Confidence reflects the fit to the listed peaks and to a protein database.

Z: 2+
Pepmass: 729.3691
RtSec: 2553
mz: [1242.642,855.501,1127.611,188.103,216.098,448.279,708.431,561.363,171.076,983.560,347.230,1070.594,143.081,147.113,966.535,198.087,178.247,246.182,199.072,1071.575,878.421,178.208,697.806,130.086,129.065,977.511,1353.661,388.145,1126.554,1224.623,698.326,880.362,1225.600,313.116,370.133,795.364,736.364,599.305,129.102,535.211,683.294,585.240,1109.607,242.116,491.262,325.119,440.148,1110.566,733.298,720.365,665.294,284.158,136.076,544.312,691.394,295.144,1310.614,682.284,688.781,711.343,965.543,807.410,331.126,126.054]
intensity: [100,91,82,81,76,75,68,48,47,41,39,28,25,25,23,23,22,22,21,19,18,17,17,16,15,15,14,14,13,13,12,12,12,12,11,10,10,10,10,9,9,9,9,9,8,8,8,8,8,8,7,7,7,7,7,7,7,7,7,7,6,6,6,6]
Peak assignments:
m/z 147.113: y1
m/z 246.182: y2
m/z 347.230: y3
m/z 448.279: y4
m/z 561.363: y5
m/z 708.431: y6
m/z 855.501: y7
m/z 983.560: y8
m/z 1070.594: y9
m/z 1127.611: y10
m/z 331.126: b3
m/z 388.145: b4
m/z 129.102: y1-H2O
m/z 130.086: y1-NH3
m/z 965.543: y8-H2O
m/z 966.535: y8-NH3
m/z 1109.607: y10-H2O
m/z 1224.623: y11-NH3
m/z 199.072: b2-H2O
m/z 313.116: b3-H2O
m/z 720.365: parent-H2O++
m/z 188.103: internal TN-CO
m/z 198.087: internal TN-H2O
m/z 216.098: internal TN
m/z 295.144: internal FF
Matches:
* DTNGSQFFLTTVK (very strong)
Chemical formula: C65H100N16O22; Theoretical neutral mass: 1456.7198 Da; Cleavages seen: 10 of 12; Protein match: Uncharacterized protein (I4F81_004884, A0ACC3BX47); Residues: 106-118; Precursor neutral mass: 1456.724 Da

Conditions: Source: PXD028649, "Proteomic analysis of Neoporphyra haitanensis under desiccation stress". The specimen is from Pyropia haitanensis. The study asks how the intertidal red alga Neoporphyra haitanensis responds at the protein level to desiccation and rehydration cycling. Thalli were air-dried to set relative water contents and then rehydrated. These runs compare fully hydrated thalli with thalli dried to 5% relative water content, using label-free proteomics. Protease: trypsin. Fragmentation: HCD; instrument: Orbitrap Fusion Lumos.